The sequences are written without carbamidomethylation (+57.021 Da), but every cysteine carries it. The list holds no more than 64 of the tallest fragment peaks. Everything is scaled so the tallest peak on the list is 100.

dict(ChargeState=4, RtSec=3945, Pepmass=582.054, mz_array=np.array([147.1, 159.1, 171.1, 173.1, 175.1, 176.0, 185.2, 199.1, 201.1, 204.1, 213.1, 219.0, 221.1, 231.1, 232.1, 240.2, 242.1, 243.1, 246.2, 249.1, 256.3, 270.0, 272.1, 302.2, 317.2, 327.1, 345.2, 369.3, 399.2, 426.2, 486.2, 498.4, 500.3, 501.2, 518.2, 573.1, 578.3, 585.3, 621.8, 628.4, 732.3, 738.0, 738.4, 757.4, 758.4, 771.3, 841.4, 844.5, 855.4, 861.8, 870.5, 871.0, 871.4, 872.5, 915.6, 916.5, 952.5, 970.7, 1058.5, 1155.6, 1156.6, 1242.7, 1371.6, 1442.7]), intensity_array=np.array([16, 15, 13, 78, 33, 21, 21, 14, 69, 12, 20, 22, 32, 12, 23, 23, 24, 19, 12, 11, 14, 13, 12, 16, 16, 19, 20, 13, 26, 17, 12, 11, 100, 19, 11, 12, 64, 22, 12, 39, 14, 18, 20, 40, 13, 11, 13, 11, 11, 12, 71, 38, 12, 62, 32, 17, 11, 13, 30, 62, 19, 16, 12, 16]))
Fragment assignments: y1 +R (175.1); y4 +PVE (500.3); y5 +K (628.4); y6 +E (757.4); y7 +D (872.5); y8 +W (1058.5); y9 +P (1155.6); y10 +S (1242.7); y10^2 (621.8); y11 +E (1371.6); y12 +A (1442.7); y13^2 +V (771.3); y15^2 +PT (870.5); b2 +IS (201.1); b4 +GS (345.2); b3-H2O (240.2); b4-H2O (327.1); a2 (173.1); Imm-W (159.1); y4 isotope (501.2); y6 isotope (758.4); y9 isotope (1156.6)
First choice: ISGSLKPTVAESPWDEKPVER (99%)
Mods: none
Explained intensity: 51%
Protein: Uncharacterized protein (AB1Y20_012059, A0AB34IME0)
Location: 106-126
Species: Prymnesium parvum
Measured neutral mass: 2324.187 Da
Order taken from the database: I1-S2, G3-S4, L5-K6, P7-T8, P18-E20

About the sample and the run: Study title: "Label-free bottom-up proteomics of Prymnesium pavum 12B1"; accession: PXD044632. The sample material stems from Prymnesium parvum. Digestion protease: trypsin. The mass spectrometer used was Orbitrap Fusion, with HCD as the fragmentation method. MS2 resolution: low (0.5 m/z tolerance).